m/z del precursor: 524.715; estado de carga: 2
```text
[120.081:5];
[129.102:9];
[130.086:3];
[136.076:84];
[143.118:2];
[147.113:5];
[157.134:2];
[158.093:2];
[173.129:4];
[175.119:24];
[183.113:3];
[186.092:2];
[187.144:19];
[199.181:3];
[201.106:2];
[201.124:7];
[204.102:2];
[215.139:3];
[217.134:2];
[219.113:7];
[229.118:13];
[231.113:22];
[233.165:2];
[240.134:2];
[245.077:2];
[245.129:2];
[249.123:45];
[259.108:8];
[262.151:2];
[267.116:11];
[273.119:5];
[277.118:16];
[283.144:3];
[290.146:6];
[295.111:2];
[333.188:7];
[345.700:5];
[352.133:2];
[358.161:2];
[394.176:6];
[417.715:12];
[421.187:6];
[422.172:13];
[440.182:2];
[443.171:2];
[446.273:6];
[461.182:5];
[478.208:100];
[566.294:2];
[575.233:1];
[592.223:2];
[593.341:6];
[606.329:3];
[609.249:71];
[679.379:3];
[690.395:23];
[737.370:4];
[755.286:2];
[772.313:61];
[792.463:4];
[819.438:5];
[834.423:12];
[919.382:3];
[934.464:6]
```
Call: EFYMGMDR (0.99)
Theoretical neutral mass: 1047.4154 Da
Share of listed intensity explained: 67%
Cleavages seen: 7 of 7
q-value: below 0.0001
Order taken from the database: none
Fragment annotation:
immonium F 120.08
immonium Y 136.08
y1-17 158.09
y1 175.12
a2 249.12
b2-18 259.11
internal-YM-28 267.12
y2-17 273.12
b2 277.12
y2 290.15
internal-YM 295.11
internal-YMG 352.13
y3 421.19
b3-18 422.17
b3 440.18
y4-17 461.18
y4 478.21
y5-17 592.22
y5 609.25
y6-17 755.29
y6 772.31
y7 919.38

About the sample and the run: Organisms in this study: Sulfurospirillum multivorans and Sulfurospirillum cavolei NBRC 109482. Sample conditions: material: cells; extract: crude extract, short SDS gel cleanup. The digest was prepared with trypsin. Fragmentation: HCD; instrument: Orbitrap Fusion.